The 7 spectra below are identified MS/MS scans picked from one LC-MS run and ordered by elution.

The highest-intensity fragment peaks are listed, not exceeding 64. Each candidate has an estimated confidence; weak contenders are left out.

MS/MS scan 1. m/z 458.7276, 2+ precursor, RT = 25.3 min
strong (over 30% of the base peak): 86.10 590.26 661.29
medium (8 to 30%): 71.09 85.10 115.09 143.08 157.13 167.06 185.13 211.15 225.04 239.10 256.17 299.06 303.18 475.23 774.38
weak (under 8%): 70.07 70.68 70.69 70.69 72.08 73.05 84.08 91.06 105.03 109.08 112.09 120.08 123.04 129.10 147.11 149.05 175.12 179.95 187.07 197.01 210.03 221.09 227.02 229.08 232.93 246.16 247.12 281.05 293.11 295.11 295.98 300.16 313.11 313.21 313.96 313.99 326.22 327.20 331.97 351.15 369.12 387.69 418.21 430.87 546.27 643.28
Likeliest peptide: AALADGDAGR [near certain, 99%]
Mods: none
Precursor mass error: -0.4 ppm
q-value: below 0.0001
Interpreted peaks:
  86.10 immonium L/I
  112.09 immonium R-NH3
  115.09 a2+
  143.08 b2+
  157.13 AL-CO internal
  175.12 y1+
  185.13 AL internal
  187.07 AD internal
  256.17 b3+
  300.16 LAD internal
  303.18 y3+
  327.20 b4+
  387.69 y8++
  418.21 y4+
  475.23 y5+
  590.26 y6+
  643.28 y7-H2O+
  661.29 y7+
  774.38 y8+

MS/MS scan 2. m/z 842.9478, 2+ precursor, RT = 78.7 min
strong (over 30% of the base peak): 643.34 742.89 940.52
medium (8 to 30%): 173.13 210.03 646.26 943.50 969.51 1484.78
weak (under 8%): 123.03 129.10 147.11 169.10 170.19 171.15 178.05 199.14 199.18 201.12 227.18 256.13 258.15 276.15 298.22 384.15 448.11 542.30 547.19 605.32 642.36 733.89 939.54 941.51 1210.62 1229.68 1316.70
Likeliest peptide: SIPASTGKPLGWVDEK [very likely, 90%]
Mods: none
Precursor mass error: -1.3 ppm
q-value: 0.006
Interpreted peaks:
  129.10 y1-H2O+
  147.11 y1+
  169.10 PA internal
  173.13 a2+
  201.12 b2+
  256.13 PAS internal
  258.15 y2-H2O+
  276.15 y2+
  542.30 PASTGK internal
  733.89 y14-H2O++
  742.89 y14++
  943.50 y8+
  1229.68 y11+
  1316.70 y12+
  1484.78 y14+

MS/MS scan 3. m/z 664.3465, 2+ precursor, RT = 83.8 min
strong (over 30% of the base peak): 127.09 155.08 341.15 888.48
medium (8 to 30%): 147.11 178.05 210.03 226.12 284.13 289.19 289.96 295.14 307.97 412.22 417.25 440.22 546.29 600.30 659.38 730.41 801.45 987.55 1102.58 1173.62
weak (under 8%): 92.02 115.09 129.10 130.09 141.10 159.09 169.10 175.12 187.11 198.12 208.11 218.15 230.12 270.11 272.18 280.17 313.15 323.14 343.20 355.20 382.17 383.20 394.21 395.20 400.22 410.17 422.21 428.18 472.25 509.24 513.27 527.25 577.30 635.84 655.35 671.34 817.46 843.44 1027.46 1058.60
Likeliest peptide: GPADVSAAIEQAAK [near certain, 99%]
Mods: none
Precursor mass error: +0.4 ppm
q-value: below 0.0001
Interpreted peaks:
  127.09 a2+
  129.10 y1-H2O+
  130.09 y1-NH3+
  141.10 PA-CO internal
  147.11 y1+
  155.08 b2+
  169.10 PA internal
  187.11 VS internal
  198.12 a3+
  208.11 b3-H2O+
  218.15 y2+
  226.12 b3+
  230.12 SAA internal
  284.13 PAD internal
  289.19 y3+
  313.15 a4+
  323.14 b4-H2O+
  341.15 b4+
  343.20 SAAI internal
  383.20 PADV internal
  400.22 y4-NH3+
  412.22 a5+
  417.25 y4+
  422.21 b5-H2O+
  440.22 b5+
  509.24 b6-H2O+
  527.25 b6+
  546.29 y5+
  635.84 y13++
  655.35 prec-H2O++
  659.38 y6+
  730.41 y7+
  801.45 y8+
  888.48 y9+
  987.55 y10+
  1102.58 y11+
  1173.62 y12+

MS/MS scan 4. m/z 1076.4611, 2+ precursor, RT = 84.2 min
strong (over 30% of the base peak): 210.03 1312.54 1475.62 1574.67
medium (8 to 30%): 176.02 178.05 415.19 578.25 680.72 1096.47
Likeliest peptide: GDIEYVYSENTANNDYER [very likely, 90%]
Mods: none
Precursor mass error: +2.2 ppm
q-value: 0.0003
Interpreted peaks:
  415.19 b4+
  578.25 b5+
  1096.47 y9+
  1312.54 y11+
  1475.62 y12+
  1574.67 y13+

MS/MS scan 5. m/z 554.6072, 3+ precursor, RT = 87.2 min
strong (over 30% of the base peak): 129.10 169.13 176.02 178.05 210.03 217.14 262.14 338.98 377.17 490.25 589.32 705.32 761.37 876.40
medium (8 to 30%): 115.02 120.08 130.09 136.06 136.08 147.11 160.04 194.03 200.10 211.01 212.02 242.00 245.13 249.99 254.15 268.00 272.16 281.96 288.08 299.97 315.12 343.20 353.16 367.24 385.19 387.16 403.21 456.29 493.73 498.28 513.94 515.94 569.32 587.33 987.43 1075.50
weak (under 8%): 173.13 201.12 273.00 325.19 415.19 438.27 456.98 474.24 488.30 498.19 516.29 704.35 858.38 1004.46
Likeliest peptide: LMASLAAQDGDVIDDK [near certain, 99%]
Mods: none
Precursor mass error: +1.2 ppm
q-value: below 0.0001
Interpreted peaks:
  129.10 y1-H2O+
  130.09 y1-NH3+
  147.11 y1+
  173.13 SL-CO internal
  200.10 AQ internal
  201.12 SL internal
  217.14 a2+
  245.13 b2+
  254.15 ASL-H2O internal
  262.14 y2+
  272.16 ASL internal
  288.08 DGD internal
  343.20 ASLA internal
  377.17 y3+
  385.19 b4-H2O+
  387.16 DGDV internal
  403.21 b4+
  490.25 y4+
  493.73 y9-H2O++
  498.28 b5-H2O+
  516.29 b5+
  569.32 b6-H2O+
  587.33 b6+
  589.32 y5+
  704.35 y6+
  761.37 y7+
  876.40 y8+
  987.43 y9-NH3+
  1004.46 y9+
  1075.50 y10+

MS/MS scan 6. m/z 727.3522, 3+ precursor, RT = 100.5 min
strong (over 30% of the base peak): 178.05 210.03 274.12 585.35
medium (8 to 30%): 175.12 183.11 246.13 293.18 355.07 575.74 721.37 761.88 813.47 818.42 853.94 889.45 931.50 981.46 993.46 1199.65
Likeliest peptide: LC(+57.02)EAAIC(+57.02)YTGDILDPNRAK [very likely, 90%]
Mods: carbamidomethylation on C2 and carbamidomethylation on C7
Precursor mass error: -2.5 ppm
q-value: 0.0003
Interpreted peaks:
  246.13 a2+
  274.12 b2+
  293.18 y5++
  585.35 y5+
  721.37 prec-H2O+++
  761.88 y13++
  813.47 y7+
  818.42 y14++
  853.94 y15++
  889.45 y16++
  1199.65 y11+

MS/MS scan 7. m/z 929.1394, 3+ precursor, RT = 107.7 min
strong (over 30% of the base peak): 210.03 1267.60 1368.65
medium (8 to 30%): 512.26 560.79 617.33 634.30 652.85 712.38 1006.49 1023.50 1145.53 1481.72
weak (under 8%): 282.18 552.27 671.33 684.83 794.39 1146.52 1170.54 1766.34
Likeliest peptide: QVAMHVAATNPLALTPDEVDATHVER [very likely, 90%]
Mods: none
Precursor mass error: +3.5 ppm
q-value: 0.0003
Interpreted peaks:
  282.18 PLA internal
  512.26 b10++
  552.27 b11-NH3++
  560.79 b11++
  617.33 b12++
  634.30 y11++
  652.85 b13++
  684.83 y12++
  712.38 y6+
  1006.49 b10-NH3+
  1023.50 b10+
  1170.54 y10+
  1267.60 y11+
  1368.65 y12+
  1481.72 y13+

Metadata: Enzymatic digestion was performed using trypsin. The instrument in this experiment was Q Exactive.